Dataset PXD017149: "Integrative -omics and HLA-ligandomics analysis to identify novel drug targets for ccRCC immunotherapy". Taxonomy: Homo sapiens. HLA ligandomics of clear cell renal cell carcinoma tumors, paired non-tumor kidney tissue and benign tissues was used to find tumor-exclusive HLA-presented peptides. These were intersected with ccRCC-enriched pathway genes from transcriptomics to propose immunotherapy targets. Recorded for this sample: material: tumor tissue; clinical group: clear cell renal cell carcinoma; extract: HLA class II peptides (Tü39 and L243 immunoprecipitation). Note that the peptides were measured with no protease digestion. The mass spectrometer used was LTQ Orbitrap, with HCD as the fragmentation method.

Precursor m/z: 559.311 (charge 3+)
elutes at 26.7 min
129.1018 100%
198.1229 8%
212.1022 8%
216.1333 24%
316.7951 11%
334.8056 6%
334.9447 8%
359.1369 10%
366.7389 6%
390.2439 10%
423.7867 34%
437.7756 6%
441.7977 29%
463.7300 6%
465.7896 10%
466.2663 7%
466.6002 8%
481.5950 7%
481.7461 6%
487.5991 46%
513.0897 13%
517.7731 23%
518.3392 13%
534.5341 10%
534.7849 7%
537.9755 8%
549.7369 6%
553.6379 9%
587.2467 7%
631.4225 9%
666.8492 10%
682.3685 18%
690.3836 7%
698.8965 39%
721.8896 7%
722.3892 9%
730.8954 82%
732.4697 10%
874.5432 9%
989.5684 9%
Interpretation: SKPNM[Oxidation]IDAATLKSRK (prob. 0.99)
Protein match: Fibrinogen gamma chain (FGG, P02679); Location: 100-114; Neutral mass: 1674.911 Da
Fragment matches:
390.2439,y3
518.3392,y4
631.4225,y5
732.4697,y6
366.7389,y6^2
874.5432,y8
437.7756,y8^2
989.5684,y9
682.3685,y12^2
730.8954,y13^2
487.5991,y13^3
216.1333,b2
129.1018,y1-H2O
698.8965,y13-CH4SO^2
721.8896,y13-H2O^2
722.3892,y13-NH3^2
198.1229,b2-H2O
537.9755,precursor-CH4SO^3
553.6379,precursor-NH3^3
359.1369,internal PNM[Oxidation]
587.2467,internal PNM[Oxidation]ID